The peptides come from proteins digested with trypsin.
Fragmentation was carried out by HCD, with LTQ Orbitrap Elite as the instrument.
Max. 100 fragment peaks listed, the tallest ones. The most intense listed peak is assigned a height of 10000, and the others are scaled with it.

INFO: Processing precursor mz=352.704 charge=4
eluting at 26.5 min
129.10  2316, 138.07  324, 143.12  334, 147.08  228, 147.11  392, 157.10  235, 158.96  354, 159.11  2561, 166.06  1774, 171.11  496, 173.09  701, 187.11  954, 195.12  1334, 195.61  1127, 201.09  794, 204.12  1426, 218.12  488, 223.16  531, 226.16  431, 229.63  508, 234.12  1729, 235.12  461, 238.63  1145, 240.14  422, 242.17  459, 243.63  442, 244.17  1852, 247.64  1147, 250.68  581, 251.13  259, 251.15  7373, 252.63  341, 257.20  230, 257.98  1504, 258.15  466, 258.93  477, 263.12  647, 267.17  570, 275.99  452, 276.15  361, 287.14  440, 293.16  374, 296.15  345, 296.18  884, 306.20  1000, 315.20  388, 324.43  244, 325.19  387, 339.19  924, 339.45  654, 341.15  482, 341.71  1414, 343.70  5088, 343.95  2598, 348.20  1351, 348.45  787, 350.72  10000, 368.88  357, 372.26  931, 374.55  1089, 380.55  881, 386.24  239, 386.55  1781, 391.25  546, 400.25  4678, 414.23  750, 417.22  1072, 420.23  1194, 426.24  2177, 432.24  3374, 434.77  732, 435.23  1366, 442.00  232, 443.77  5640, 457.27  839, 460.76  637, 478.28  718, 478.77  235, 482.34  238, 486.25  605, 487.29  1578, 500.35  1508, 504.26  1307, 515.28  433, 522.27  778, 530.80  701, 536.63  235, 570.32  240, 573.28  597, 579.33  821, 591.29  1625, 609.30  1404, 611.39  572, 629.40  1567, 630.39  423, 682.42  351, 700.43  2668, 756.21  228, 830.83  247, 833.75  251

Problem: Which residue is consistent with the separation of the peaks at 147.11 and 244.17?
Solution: A gap of 97.06 fits proline (P), residue mass 97.05.

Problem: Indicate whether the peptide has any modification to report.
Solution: No, nothing to report.

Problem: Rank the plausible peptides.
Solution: IHPSSSVAEKKPK, firm, 99%

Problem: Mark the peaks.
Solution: 129.10 = y1-H2O, 143.12 = internal VA-CO, 147.11 = y1, 159.11 = internal SV-CO, 171.11 = internal VA, 173.09 = internal AE-CO, 187.11 = internal SV, 201.09 = internal AE, 218.12 = b4(2+), 223.16 = a2, 226.16 = y2-H2O, 235.12 = internal HP, 240.14 = internal EK-H2O, 242.17 = y4-NH3(2+), 244.17 = y2, 250.68 = y4(2+), 251.15 = b2, 252.63 = b5-H2O(2+), 257.20 = internal KK, 258.15 = internal EK, 267.17 = y7(3+), 296.15 = b6-H2O(2+), 296.18 = y8(3+), 306.20 = y5-H2O(2+), 315.20 = y5(2+), 324.43 = y12(4+), 325.19 = y9(3+), 341.71 = y6-H2O(2+), 348.20 = b3, 350.72 = y6(2+), 372.26 = y3, 386.24 = internal EKK, 386.55 = y11(3+), 391.25 = y7-H2O(2+), 400.25 = y7(2+), 417.22 = b4-H2O, 432.24 = y12(3+), 434.77 = y8-H2O(2+), 435.23 = b4, 443.77 = y8(2+), 457.27 = internal AEKK, 478.28 = y9-H2O(2+), 478.77 = y9-NH3(2+), 482.34 = y4-H2O, 487.29 = y9(2+), 500.35 = y4, 504.26 = b5-H2O, 522.27 = b5, 530.80 = y10(2+), 579.33 = y11(2+), 591.29 = b6-H2O, 609.30 = b6, 611.39 = y5-H2O, 682.42 = y6-H2O, 700.43 = y6